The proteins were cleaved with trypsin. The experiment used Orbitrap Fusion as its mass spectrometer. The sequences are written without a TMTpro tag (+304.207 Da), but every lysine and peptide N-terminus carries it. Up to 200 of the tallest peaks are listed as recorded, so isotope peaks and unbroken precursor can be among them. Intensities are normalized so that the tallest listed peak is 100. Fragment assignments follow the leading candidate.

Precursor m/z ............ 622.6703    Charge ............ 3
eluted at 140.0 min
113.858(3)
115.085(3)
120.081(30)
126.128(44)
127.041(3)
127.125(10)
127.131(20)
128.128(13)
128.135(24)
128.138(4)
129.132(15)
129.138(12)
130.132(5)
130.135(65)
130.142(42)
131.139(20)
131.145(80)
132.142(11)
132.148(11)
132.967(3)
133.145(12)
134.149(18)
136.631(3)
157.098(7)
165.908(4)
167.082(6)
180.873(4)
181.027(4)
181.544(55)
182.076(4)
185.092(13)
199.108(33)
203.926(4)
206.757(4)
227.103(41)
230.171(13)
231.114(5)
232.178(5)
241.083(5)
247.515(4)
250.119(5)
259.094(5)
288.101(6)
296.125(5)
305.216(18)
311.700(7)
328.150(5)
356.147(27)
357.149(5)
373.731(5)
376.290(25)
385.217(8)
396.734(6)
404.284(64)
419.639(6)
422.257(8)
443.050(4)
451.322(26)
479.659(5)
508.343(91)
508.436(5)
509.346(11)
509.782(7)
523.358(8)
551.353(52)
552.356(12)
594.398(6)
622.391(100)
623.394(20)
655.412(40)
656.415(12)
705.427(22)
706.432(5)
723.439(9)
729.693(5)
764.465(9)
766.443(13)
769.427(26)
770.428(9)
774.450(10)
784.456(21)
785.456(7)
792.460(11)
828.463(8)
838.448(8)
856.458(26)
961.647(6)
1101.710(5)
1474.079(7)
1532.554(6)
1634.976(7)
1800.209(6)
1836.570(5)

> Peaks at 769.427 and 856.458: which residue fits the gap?
Difference 87.031, in line with serine (S) (residue mass 87.032).

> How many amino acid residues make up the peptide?
It has 11 residues.

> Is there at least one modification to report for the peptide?
Yes. To be listed: oxidation on M4.

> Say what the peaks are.
ion	m/z
y1 +K	451.322
y2 +G	508.343
y3 +F	655.412
y4 +E	784.456
b1 +V	404.284
b2 +F	551.353
b4 +AM[+15.9949]	769.427
b5 +S	856.458
y4-H2O	766.443
b4-CH4SO	705.427
b5-CH4SO	792.460
b5-H2O	838.448
a1	376.290
a2	523.358
a3	594.398
a5	828.463
int(SP-CO)	157.098
int(SP-H2O)	167.082
int(SP)	185.092
int(PE-CO)	199.108
int(PE)	227.103
int(EE-H2O)	241.083
int(EE)	259.094
int(PEE)	356.147
F immonium	120.081
cleaved tag	305.216
reporter ion	126.128
reporter ion	127.125
reporter ion	127.131
reporter ion	128.128
reporter ion	128.135
reporter ion	128.138
reporter ion	129.132
reporter ion	129.138
reporter ion	130.132
reporter ion	130.135
reporter ion	130.142
reporter ion	131.139
reporter ion	131.145
reporter ion	132.142
reporter ion	132.148
reporter ion	133.145
reporter ion	134.149
int(PEE) iso1	357.149
y2 iso1	509.346
b2 iso1	552.356
y3 iso1	656.415
b4-CH4SO iso1	706.432
b4 iso1	770.428
y4 iso1	785.456

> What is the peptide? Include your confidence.
VFAM[+15.9949]SPEEFGK (almost certain)

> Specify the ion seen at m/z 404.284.
The signal at m/z 404.284 corresponds to b1, namely the first residue (V), charge 1+.

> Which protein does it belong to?
Dematin (Dmtn, Q9WV69), residues 379 to 389.